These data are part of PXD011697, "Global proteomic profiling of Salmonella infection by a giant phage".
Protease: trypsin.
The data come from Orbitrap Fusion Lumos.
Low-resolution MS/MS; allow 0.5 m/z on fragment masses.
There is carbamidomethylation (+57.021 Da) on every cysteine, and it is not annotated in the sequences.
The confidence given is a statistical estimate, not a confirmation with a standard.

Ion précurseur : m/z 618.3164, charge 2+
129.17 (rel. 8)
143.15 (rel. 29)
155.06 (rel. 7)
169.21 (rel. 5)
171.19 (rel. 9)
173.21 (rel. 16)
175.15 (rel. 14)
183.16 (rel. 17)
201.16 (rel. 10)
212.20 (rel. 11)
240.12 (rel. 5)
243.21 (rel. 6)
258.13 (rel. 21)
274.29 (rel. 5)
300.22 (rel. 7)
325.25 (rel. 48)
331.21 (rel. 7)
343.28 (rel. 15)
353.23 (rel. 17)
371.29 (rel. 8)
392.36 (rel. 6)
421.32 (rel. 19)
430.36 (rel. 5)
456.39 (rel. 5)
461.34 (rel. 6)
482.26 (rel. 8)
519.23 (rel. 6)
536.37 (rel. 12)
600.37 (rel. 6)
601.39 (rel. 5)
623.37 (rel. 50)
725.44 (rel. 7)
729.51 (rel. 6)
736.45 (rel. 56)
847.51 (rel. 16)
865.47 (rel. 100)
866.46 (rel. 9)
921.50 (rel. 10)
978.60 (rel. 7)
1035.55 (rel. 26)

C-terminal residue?
R = arginine.

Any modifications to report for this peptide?
No, there is none to report.

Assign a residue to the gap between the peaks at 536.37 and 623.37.
The observed gap, 87.00, agrees with the residue mass of serine (S), 87.03.

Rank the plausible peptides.
EAGIELSDFVR
ID confidence: 0.95

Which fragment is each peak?
175.15 [y1], 274.29 [y2], 421.32 [y3], 536.37 [y4], 623.37 [y5], 736.45 [y6], 865.47 [y7], 978.60 [y8], 1035.55 [y9], 201.16 [b2], 258.13 [b3], 371.29 [b4], 519.23 [y4-NH3], 847.51 [y7-H2O], 183.16 [b2-H2O], 240.12 [b3-H2O], 353.23 [b4-H2O], 482.26 [b5-H2O], 173.21 [a2], 343.28 [a4], 866.46 [y7 iso1]

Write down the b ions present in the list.
b2, b3 and b4.